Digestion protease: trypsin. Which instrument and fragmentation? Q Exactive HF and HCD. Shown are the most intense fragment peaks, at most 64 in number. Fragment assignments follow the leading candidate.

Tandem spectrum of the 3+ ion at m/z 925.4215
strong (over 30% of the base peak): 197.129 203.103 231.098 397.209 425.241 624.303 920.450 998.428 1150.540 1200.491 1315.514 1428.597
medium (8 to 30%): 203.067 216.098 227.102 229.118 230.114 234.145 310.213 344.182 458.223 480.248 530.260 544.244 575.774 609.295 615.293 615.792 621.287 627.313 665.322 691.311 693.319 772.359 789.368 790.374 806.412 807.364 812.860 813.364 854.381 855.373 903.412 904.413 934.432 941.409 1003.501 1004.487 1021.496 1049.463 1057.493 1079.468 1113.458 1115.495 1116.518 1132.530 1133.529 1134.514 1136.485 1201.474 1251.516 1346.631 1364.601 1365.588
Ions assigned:
234.145  y2
397.209  y3
544.244  y4
691.311  y5
854.381  y6
941.409  y7
998.428  y8
1113.458  y9
1200.491  y10
1315.514  y11
1428.597  y12
812.860  y14++
231.098  b2
344.182  b3
458.223  b4
621.287  b5
806.412  b6
920.450  b7
1021.496  b8
1150.540  b9
575.774  b9++
624.303  b10++
480.248  y4-CH4SO
627.313  y5-CH4SO
790.374  y6-CH4SO
934.432  y8-CH4SO
1049.463  y9-CH4SO
1136.485  y10-CH4SO
1251.516  y11-CH4SO
1364.601  y12-CH4SO
1132.530  b9-H2O
615.293  b10-H2O++
615.792  b10-NH3++
665.322  b11-NH3++
203.103  a2
197.129  int(PV)
203.067  int(DS)
216.098  int(NT)
227.102  int(EP)
229.118  int(LD)
310.213  int(PVL)
425.241  int(PVLD)
530.260  int(K[Carbamidomethyl]NTE)
813.364  y14++ M+1
1133.529  b9-H2O M+1
Best candidate: TELNYK[Carbamidomethyl]NTEPVLDSDGSYFM[Oxidation]YSK
ID confidence: 90%
Modified residues: carbamidomethylation on K6 and oxidation on M20; Elemental formula: C122H180N28O44S; Calculated monoisotopic mass: 2773.2429 Da; Mass error: -0.1 ppm; Matched intensity: 84%; Residues whose order the peaks leave open: T1-E2, S22-K23